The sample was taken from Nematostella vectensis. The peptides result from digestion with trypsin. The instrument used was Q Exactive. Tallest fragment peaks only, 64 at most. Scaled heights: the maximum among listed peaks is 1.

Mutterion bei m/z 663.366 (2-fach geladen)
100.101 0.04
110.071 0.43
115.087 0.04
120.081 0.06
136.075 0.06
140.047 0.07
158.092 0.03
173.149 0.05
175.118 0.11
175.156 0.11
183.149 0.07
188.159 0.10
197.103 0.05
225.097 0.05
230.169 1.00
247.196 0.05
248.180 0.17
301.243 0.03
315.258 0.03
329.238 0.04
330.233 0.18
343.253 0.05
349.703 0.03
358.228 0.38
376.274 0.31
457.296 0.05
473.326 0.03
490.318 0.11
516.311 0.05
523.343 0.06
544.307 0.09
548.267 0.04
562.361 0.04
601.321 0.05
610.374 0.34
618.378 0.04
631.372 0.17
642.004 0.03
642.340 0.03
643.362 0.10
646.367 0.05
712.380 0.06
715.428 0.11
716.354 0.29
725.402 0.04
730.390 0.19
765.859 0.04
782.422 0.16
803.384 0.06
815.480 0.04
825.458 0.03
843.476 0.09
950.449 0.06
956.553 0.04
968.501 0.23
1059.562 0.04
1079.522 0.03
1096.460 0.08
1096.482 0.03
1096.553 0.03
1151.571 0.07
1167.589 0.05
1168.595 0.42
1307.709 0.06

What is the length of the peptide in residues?
7 residues long.

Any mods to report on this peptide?
Yes, specifically a TMT 6/10/11-plex tag on the N-terminus and a TMT 6/10/11-plex tag on K7.

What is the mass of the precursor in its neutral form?
1324.717 Da, found by subtracting 1.00728 from the m/z and multiplying the difference by 2.

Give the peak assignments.
120.081 immonium F, 230.169 cleaved tag, 330.233 a1, 358.228 b1, 376.274 y1, 516.311 a2, 523.343 y2, 544.307 b2, 610.374 y3, 716.354 b4, 725.402 y4, 782.422 y5, 803.384 b5, 950.449 b6, 968.501 y6

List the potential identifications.
(+229.16)-QWGDSFK(+229.16)
Assignment confidence: 0.99
Next best: none found

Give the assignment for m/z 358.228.
The signal at m/z 358.228 is annotated b1: the first residue (Q), charge 1+.

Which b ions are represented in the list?
b1, b2, b4, b5 and b6.

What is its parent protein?
Folate receptor-like domain-containing protein (NEMVEDRAFT_v1g37122, A7RN66), residues 153 to 159.